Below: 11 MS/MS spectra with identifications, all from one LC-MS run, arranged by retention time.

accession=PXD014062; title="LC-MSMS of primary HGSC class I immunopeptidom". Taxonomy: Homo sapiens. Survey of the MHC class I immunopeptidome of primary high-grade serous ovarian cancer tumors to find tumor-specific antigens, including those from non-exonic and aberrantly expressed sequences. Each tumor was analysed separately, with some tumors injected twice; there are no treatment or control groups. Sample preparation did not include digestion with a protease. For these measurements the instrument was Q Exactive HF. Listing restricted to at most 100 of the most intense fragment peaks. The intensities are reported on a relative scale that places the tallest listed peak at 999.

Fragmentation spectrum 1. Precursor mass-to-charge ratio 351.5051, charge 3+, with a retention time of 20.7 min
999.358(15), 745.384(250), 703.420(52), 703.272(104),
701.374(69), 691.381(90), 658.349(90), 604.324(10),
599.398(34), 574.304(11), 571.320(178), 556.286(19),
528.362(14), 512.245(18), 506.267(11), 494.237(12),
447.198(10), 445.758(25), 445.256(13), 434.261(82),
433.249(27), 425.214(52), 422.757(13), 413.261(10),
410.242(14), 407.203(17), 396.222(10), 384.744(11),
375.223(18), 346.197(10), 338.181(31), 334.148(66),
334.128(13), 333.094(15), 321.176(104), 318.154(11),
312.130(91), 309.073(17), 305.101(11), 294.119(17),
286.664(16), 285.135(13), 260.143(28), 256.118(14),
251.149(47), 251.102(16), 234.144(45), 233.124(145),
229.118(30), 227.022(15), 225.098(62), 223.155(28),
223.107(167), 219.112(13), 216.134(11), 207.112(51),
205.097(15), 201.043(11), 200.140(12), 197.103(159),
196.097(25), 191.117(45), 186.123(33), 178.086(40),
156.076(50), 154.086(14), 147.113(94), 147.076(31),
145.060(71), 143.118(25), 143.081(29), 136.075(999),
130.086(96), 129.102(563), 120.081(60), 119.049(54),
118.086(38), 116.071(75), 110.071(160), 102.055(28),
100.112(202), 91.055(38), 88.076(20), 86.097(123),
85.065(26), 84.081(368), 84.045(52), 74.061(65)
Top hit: GSYSSHISSK - 99%
Peak labels: 147.113 -> y1, 74.061 -> y1 2+, 234.144 -> y2, 321.176 -> y3, 434.261 -> y4, 571.320 -> y5, 658.349 -> y6, 745.384 -> y7, 145.060 -> b2, 129.102 -> y1-H2O, 130.086 -> y1-NH3, 216.134 -> y2-H2O, 294.119 -> int. SSH-H2O, 312.130 -> int. SSH, 338.181 -> int. SHI, 425.214 -> int. SSHI, 84.081 -> K-NH3 immonium, 86.097 -> L/I immonium, 110.071 -> H immonium, 136.075 -> Y immonium

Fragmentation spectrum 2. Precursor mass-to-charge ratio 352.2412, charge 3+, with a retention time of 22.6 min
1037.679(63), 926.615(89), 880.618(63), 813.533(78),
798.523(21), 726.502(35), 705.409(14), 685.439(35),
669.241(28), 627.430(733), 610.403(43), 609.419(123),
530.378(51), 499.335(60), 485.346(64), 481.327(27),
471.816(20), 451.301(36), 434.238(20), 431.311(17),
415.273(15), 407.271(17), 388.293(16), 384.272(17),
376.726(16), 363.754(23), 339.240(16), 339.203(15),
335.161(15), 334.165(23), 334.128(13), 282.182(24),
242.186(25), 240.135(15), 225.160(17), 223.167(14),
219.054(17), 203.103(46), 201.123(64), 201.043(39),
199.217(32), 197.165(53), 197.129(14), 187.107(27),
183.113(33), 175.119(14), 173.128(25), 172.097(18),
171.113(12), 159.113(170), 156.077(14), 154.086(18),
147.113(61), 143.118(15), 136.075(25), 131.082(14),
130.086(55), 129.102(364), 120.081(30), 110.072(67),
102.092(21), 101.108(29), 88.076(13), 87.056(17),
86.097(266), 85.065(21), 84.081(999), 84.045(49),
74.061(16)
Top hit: KLSVPVRKK - 99%
Peak labels: 147.113 -> y1, 74.061 -> y1 2+, 431.311 -> y3, 530.378 -> y4, 627.430 -> y5, 726.502 -> y6, 363.754 -> y6 2+, 813.533 -> y7, 407.271 -> y7 2+, 926.615 -> y8, 242.186 -> b2, 129.102 -> y1-H2O, 130.086 -> y1-NH3, 610.403 -> y5-NH3, 225.160 -> b2-NH3, 101.108 -> a1, 384.272 -> int. VRK, 481.327 -> int. PVRK, 84.081 -> K-NH3 immonium, 86.097 -> L/I immonium

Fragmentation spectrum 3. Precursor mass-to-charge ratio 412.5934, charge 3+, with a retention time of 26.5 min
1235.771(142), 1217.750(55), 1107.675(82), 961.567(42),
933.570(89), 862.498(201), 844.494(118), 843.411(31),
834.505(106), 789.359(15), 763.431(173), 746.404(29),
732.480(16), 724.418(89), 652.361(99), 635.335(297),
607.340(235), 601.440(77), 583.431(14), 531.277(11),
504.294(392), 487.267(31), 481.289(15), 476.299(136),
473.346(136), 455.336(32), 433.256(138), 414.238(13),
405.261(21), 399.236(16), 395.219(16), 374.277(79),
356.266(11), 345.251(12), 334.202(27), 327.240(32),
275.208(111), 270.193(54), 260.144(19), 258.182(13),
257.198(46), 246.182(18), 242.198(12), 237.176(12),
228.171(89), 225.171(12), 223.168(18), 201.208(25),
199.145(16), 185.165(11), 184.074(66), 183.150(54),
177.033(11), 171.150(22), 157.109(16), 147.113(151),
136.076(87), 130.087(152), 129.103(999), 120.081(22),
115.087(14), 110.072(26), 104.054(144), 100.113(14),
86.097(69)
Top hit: RIYAMKVVKK - 99%
Peak labels: 147.113 -> y1, 275.208 -> y2, 374.277 -> y3, 473.346 -> y4, 237.176 -> y4 2+, 601.440 -> y5, 732.480 -> y6, 270.193 -> b2, 433.256 -> b3, 504.294 -> b4, 635.335 -> b5, 763.431 -> b6, 862.498 -> b7, 961.567 -> b8, 481.289 -> b8 2+, 129.103 -> y1-H2O, 130.087 -> y1-NH3, 257.198 -> y2-H2O, 258.182 -> y2-NH3, 356.266 -> y3-H2O, 455.336 -> y4-H2O, 487.267 -> b4-NH3, 746.404 -> b6-NH3, 844.494 -> b7-H2O, 242.198 -> a2, 405.261 -> a3, 476.299 -> a4, 607.340 -> a5, 834.505 -> a7, 933.570 -> a8, 1235.771 -> precursor, 171.150 -> int. VV-CO, 199.145 -> int. VV, 228.171 -> int. KV, 260.144 -> int. MK, 327.240 -> int. KVV, 86.097 -> L/I immonium, 104.054 -> M immonium, 136.076 -> Y immonium

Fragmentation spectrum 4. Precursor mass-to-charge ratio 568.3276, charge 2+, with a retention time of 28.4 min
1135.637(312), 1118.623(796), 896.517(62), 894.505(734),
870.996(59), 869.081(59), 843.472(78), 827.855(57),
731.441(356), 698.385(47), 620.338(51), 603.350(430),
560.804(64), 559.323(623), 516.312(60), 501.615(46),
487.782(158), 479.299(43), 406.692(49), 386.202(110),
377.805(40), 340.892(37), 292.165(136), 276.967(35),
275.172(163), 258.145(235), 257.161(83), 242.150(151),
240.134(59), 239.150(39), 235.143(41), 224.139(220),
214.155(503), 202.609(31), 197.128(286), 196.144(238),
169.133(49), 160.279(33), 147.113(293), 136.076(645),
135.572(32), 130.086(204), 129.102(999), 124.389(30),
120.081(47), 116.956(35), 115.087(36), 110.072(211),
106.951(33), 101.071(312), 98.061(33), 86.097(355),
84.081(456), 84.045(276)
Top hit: QLYKSLQQK - 99%
Peak labels: 147.113 -> y1, 275.172 -> y2, 516.312 -> y4, 603.350 -> y5, 731.441 -> y6, 894.505 -> y7, 242.150 -> b2, 620.338 -> b5, 129.102 -> y1-H2O, 130.086 -> y1-NH3, 257.161 -> y2-H2O, 258.145 -> y2-NH3, 386.202 -> y3-NH3, 224.139 -> b2-H2O, 843.472 -> b7-H2O, 101.071 -> a1, 214.155 -> a2, 559.323 -> precursor-H2O 2+, 292.165 -> int. YK, 84.045 -> Q-NH3 immonium, 84.081 -> K-NH3 immonium, 86.097 -> L/I immonium, 136.076 -> Y immonium

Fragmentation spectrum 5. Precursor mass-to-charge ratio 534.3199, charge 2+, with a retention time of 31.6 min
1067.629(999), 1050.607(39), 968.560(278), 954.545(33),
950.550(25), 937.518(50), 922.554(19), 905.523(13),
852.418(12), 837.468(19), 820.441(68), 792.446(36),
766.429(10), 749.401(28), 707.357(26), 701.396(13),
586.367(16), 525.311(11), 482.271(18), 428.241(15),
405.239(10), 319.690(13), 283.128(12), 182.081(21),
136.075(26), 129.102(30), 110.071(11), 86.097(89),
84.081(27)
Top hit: LPRDRQALV - 99%
Peak labels: 586.367 -> y5, 701.396 -> y6, 954.545 -> y8, 482.271 -> b4, 319.690 -> b5 2+, 766.429 -> b6, 837.468 -> b7, 950.550 -> b8, 937.518 -> y8-NH3, 749.401 -> b6-NH3, 820.441 -> b7-NH3, 922.554 -> a8, 525.311 -> precursor-H2O 2+, 1067.629 -> precursor, 86.097 -> L/I immonium

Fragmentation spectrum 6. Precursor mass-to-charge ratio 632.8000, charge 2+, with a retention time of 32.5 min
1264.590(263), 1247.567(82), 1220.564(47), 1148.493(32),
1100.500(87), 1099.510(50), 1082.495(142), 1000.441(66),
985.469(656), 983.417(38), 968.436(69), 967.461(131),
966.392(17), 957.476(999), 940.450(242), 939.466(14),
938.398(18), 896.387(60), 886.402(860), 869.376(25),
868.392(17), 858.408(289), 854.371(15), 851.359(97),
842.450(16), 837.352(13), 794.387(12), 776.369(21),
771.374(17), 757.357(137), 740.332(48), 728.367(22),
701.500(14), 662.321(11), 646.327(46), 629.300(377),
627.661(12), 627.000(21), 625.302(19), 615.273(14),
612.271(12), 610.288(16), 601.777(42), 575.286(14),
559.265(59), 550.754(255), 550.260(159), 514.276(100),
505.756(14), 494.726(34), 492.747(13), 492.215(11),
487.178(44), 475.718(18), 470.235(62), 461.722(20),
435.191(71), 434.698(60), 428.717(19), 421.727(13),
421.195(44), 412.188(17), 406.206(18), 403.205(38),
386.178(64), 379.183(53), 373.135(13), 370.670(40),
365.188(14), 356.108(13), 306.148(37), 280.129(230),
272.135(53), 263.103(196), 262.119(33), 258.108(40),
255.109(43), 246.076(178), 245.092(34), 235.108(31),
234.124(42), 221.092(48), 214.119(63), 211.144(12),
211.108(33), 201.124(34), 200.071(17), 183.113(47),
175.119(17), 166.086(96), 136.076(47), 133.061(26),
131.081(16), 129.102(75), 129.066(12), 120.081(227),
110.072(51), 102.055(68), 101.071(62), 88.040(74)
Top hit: DRNKDQEVNF - 99%
Peak labels: 166.086 -> y1, 280.129 -> y2, 575.286 -> y9 2+, 272.135 -> b2, 386.178 -> b3, 514.276 -> b4, 629.300 -> b5, 757.357 -> b6, 379.183 -> b6 2+, 886.402 -> b7, 985.469 -> b8, 1099.510 -> b9, 550.260 -> b9 2+, 262.119 -> y2-H2O, 263.103 -> y2-NH3, 255.109 -> b2-NH3, 612.271 -> b5-NH3, 306.148 -> b5-H2O 2+, 740.332 -> b6-NH3, 370.670 -> b6-NH3 2+, 868.392 -> b7-H2O, 869.376 -> b7-NH3, 434.698 -> b7-H2O 2+, 435.191 -> b7-NH3 2+, 967.461 -> b8-H2O, 968.436 -> b8-NH3, 1082.495 -> b9-NH3, 88.040 -> a1, 858.408 -> a7, 957.476 -> a8, 1264.590 -> precursor, 214.119 -> int. VN, 258.108 -> int. QE, 373.135 -> int. DQE, 101.071 -> Q immonium, 102.055 -> E immonium, 120.081 -> F immonium

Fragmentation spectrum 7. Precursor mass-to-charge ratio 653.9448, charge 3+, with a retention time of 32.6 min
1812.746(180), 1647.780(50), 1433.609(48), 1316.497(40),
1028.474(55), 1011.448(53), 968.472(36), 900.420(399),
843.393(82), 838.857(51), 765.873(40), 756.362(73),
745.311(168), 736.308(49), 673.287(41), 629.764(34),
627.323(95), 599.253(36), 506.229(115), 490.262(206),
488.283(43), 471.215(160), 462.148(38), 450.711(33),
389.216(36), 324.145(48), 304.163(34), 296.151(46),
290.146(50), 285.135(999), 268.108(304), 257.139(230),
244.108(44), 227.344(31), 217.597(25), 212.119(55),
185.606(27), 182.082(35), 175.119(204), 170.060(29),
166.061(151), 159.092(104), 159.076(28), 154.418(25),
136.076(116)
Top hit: FHWGSSDDQGSEHTVDR - 99%
Peak labels: 175.119 -> y1, 290.146 -> y2, 389.216 -> y3, 490.262 -> y4, 627.323 -> y5, 756.362 -> y6, 843.393 -> y7, 900.420 -> y8, 450.711 -> y8 2+, 1028.474 -> y9, 629.764 -> y11 2+, 673.287 -> y12 2+, 745.311 -> y14 2+, 1812.746 -> y16, 285.135 -> b2, 471.215 -> b3, 1011.448 -> y9-NH3, 506.229 -> y9-NH3 2+, 736.308 -> y14-H2O 2+, 1316.497 -> b12-NH3, 257.139 -> a2, 244.108 -> int. WG, 296.151 -> int. HW-CO, 324.145 -> int. HW, 159.092 -> W immonium

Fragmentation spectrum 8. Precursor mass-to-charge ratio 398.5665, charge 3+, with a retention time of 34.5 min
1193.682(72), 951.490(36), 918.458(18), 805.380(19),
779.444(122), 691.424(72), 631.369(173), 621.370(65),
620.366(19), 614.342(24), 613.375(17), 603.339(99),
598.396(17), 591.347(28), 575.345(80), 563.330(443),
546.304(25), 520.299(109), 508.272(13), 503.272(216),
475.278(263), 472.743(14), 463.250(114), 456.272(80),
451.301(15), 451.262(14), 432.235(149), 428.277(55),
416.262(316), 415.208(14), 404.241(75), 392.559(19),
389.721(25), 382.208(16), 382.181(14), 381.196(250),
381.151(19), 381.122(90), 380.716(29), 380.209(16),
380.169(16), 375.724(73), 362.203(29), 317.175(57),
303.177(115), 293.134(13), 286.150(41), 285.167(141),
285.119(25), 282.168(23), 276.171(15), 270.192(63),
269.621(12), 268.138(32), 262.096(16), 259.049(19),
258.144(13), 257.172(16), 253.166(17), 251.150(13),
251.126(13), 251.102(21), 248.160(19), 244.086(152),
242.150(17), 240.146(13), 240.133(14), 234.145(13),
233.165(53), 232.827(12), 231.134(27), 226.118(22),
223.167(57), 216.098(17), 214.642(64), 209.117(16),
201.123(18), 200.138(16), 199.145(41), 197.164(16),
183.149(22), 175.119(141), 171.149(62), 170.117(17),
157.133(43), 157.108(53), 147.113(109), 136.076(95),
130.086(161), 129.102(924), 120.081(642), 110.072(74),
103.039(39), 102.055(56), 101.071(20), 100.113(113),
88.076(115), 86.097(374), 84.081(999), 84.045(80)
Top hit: RQFAKFLQR - 99%
Peak labels: 175.119 -> y1, 303.177 -> y2, 416.262 -> y3, 563.330 -> y4, 282.168 -> y4 2+, 691.424 -> y5, 285.167 -> b2, 432.235 -> b3, 503.272 -> b4, 631.369 -> b5, 389.721 -> b6 2+, 157.108 -> y1-H2O, 286.150 -> y2-NH3, 546.304 -> y4-NH3, 268.138 -> b2-NH3, 415.208 -> b3-NH3, 614.342 -> b5-NH3, 380.716 -> b6-H2O 2+, 257.172 -> a2, 404.241 -> a3, 475.278 -> a4, 84.045 -> Q-NH3 immonium, 84.081 -> K-NH3 immonium, 86.097 -> L/I immonium, 101.071 -> Q immonium, 120.081 -> F immonium

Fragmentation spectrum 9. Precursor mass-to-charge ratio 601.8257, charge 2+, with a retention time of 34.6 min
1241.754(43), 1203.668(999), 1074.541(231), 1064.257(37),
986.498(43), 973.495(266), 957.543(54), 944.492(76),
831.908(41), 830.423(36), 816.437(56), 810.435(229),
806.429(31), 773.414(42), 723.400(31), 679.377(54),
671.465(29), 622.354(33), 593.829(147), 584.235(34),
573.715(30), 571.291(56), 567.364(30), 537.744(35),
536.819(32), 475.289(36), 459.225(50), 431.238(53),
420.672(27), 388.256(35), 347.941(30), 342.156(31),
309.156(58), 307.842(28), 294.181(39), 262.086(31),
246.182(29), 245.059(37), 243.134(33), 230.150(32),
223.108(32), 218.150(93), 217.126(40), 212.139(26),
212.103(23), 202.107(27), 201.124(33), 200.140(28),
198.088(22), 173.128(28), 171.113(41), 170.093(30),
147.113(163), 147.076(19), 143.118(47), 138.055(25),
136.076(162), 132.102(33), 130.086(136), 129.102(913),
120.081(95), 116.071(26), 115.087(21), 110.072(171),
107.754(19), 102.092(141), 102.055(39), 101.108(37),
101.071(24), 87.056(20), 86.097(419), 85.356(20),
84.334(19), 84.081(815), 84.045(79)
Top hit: KTYSTFSGLAK - 99%
Peak labels: 147.113 -> y1, 218.150 -> y2, 388.256 -> y4, 475.289 -> y5, 622.354 -> y6, 723.400 -> y7, 810.435 -> y8, 973.495 -> y9, 1074.541 -> y10, 230.150 -> b2, 129.102 -> y1-H2O, 130.086 -> y1-NH3, 200.140 -> y2-H2O, 201.124 -> y2-NH3, 212.139 -> b2-H2O, 101.108 -> a1, 84.081 -> K-NH3 immonium, 86.097 -> L/I immonium, 120.081 -> F immonium, 136.076 -> Y immonium

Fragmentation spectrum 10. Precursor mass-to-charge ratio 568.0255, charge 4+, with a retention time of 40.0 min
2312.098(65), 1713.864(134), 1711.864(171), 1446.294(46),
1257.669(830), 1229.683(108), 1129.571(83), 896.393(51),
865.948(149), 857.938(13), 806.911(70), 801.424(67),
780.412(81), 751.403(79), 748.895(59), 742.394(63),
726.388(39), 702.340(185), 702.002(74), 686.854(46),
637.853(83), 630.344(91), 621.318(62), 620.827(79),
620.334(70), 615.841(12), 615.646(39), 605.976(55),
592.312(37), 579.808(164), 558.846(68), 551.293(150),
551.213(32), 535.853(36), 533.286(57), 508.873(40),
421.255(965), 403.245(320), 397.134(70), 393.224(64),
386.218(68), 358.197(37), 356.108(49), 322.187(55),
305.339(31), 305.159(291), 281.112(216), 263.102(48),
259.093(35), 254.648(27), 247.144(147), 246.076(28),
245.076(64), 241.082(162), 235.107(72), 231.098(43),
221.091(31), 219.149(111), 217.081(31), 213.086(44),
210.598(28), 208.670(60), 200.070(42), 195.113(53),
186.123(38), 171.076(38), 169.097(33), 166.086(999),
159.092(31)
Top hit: KGKWERPFEVKDTEEEDF - 90%
Peak labels: 166.086 -> y1, 281.112 -> y2, 186.123 -> b2, 393.224 -> b6 2+, 579.808 -> b9 2+, 1257.669 -> b10, 801.424 -> b13 2+, 865.948 -> b14 2+, 702.002 -> b17 3+, 263.102 -> y2-H2O, 169.097 -> b2-NH3, 620.334 -> b10-H2O 2+, 620.827 -> b10-NH3 2+, 742.394 -> b12-NH3 2+, 1713.864 -> b14-NH3, 1229.683 -> a10, 159.092 -> W immonium

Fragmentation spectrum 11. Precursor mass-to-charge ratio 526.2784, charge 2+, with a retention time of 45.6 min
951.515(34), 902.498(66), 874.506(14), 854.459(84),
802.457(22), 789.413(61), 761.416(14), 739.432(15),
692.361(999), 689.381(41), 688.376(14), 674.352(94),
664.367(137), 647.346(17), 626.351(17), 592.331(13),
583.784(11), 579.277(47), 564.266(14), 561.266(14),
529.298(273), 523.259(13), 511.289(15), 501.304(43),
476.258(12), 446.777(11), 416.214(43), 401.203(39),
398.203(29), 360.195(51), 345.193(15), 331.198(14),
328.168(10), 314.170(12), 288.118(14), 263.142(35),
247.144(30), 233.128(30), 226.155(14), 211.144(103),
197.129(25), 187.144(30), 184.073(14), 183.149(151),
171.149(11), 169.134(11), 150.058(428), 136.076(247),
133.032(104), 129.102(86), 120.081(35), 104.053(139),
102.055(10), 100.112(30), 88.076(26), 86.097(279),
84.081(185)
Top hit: KSAEIYPIM - 99%
Peak labels: 150.058 -> y1, 263.142 -> y2, 360.195 -> y3, 523.259 -> y4, 416.214 -> b4, 529.298 -> b5, 692.361 -> b6, 789.413 -> b7, 902.498 -> b8, 398.203 -> b4-H2O, 511.289 -> b5-H2O, 674.352 -> b6-H2O, 501.304 -> a5, 664.367 -> a6, 761.416 -> a7, 874.506 -> a8, 183.149 -> int. PI-CO, 211.144 -> int. PI, 288.118 -> int. SAE, 314.170 -> int. AEI, 401.203 -> int. SAEI, 84.081 -> K-NH3 immonium, 86.097 -> L/I immonium, 102.055 -> E immonium, 104.053 -> M immonium, 136.076 -> Y immonium